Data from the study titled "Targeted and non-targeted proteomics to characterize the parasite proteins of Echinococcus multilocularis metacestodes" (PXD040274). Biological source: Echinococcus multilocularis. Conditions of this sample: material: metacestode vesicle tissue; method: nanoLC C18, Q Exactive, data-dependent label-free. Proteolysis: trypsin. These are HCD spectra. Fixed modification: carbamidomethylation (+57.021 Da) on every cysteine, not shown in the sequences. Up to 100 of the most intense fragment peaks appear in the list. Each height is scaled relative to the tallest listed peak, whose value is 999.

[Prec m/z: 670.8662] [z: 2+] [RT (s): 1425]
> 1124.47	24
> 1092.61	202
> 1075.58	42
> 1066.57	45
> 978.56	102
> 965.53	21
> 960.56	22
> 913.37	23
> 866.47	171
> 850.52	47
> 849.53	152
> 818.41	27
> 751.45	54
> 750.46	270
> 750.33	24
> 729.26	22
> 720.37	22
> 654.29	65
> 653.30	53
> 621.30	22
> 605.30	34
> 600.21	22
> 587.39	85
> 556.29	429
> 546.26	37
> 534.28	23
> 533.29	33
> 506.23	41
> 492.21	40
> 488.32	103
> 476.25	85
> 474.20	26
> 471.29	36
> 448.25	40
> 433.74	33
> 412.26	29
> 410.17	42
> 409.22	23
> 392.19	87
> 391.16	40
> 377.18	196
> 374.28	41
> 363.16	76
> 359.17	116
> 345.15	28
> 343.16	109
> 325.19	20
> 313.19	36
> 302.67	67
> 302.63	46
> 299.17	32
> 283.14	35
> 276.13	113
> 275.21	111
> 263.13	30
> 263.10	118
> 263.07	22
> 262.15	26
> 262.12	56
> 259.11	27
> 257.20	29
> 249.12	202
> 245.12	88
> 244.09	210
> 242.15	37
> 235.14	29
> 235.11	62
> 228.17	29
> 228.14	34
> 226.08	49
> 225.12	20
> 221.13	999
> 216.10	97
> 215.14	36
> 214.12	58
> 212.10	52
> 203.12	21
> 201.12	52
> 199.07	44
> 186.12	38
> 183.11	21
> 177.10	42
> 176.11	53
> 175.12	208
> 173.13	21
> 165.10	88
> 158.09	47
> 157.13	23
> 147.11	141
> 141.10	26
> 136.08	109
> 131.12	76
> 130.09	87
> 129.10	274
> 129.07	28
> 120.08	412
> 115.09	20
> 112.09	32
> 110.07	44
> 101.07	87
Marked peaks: 147.11 [y1]; 275.21 [y2]; 374.28 [y3]; 488.32 [y4]; 587.39 [y5]; 750.46 [y6]; 849.53 [y7]; 978.56 [y8]; 1092.61 [y9]; 249.12 [b2]; 363.16 [b3]; 492.21 [b4]; 129.10 [y1-H2O]; 130.09 [y1-NH3]; 257.20 [y2-H2O]; 471.29 [y4-NH3]; 960.56 [y8-H2O]; 1075.58 [y9-NH3]; 345.15 [b3-H2O]; 474.20 [b4-H2O]; 221.13 [a2]; 186.12 [internal VN-CO]; 214.12 [internal VN]; 216.10 [internal NE-CO]; 226.08 [internal NE-H2O]; 228.17 [internal VK]; 244.09 [internal NE]; 262.12 [internal FN]; 313.19 [internal VNV]; 343.16 [internal NEV]; 391.16 [internal FNE]; 120.08 [immonium F]; 136.08 [immonium Y]
Top hit: TFNEVYVNVKK
Match confidence: 99%
Molecular formula: C62H97N15O18
Bonds covered: 9 of 10
Protein's organism: Echinococcus multilocularis
Order not fixed by the main ion series: T1-F2
Further peaks fit a co-eluting peptide: FQTVPHVAESVK (2+), giving 276.13 [b2]; 377.18 [b3]; 476.25 [b4]; 533.29 [y5]; 866.47 [y8]